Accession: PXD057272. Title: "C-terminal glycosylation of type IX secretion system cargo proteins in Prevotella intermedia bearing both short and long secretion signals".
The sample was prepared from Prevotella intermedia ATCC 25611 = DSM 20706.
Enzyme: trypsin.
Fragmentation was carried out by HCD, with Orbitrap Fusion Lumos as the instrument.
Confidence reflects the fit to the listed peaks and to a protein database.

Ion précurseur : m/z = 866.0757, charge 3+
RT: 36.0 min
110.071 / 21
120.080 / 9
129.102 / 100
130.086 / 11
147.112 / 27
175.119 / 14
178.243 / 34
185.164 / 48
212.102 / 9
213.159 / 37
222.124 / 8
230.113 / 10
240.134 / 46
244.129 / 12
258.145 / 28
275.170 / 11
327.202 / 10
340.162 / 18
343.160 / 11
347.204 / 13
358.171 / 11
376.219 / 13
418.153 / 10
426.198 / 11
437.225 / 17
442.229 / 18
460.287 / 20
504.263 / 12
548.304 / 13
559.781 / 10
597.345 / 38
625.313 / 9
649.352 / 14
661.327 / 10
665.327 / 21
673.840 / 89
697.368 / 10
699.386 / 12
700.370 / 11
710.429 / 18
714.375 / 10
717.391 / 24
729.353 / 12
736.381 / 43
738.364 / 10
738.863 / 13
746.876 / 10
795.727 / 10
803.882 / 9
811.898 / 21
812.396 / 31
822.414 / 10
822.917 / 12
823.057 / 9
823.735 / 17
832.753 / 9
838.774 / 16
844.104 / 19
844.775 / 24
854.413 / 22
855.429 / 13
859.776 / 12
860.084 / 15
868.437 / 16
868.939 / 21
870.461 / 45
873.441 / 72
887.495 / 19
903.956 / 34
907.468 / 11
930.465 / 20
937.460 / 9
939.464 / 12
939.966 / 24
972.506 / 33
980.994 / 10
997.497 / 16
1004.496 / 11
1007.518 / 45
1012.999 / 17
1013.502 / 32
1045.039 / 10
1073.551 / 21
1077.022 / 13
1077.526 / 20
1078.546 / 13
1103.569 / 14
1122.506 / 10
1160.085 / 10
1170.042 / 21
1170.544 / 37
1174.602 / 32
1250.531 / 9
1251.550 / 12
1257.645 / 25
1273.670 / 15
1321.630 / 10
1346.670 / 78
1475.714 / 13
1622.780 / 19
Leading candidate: EKGEC(+57.02)WAIFEPNQHC(+57.02)IHITAR (prob. 99%)
Molecular formula: C113H170N34O33S2; Calculated mass: 2595.2111 Da; Cleavages seen: 15 of 20; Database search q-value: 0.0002; Neutral mass: 2595.205 Da; Stretches of unproven order: G3-W6, N12-Q13, T19-A20
Assigned peaks: 110.071 -> Imm-H, 120.080 -> Imm-F, 175.119 -> y1, 240.134 -> b2-H2O, 258.145 -> b2, 340.162 -> int(PNQ), 347.204 -> y3, 418.153 -> int(C(+57.02)WA), 426.198 -> b4-H2O, 460.287 -> y4, 504.263 -> y8²⁺, 559.781 -> y9-NH3²⁺, 597.345 -> y5, 625.313 -> y10²⁺, 665.327 -> y11-NH3²⁺, 673.840 -> y11²⁺, 710.429 -> y6, 729.353 -> y12-H2O²⁺, 738.364 -> y12²⁺, 738.863 -> y12²⁺ iso1, 811.898 -> y13²⁺, 812.396 -> y13²⁺ iso1, 823.057 -> y20³⁺, 868.437 -> y14²⁺, 868.939 -> y14²⁺ iso1, 870.461 -> y7, 903.956 -> y15²⁺, 1007.518 -> y8, 1170.042 -> y19²⁺, 1170.544 -> y19²⁺ iso1, 1346.670 -> y11, 1475.714 -> y12, 1622.780 -> y13
Further peaks fit a co-eluting peptide: VLNDKFGITDGLM(+15.99)TTVHSTTATQK, 3+, precursor 865.44. Ions: 147.112 -> y1, 213.159 -> b2, 275.170 -> y2, 327.202 -> b3, 376.219 -> y3, 442.229 -> b4, 548.304 -> y5, 649.352 -> y6, 717.391 -> b6, 736.381 -> y7, 873.441 -> y8, 887.495 -> b8, 972.506 -> y9, 1073.551 -> y10, 1103.569 -> b10, 1174.602 -> y11, 1273.670 -> b12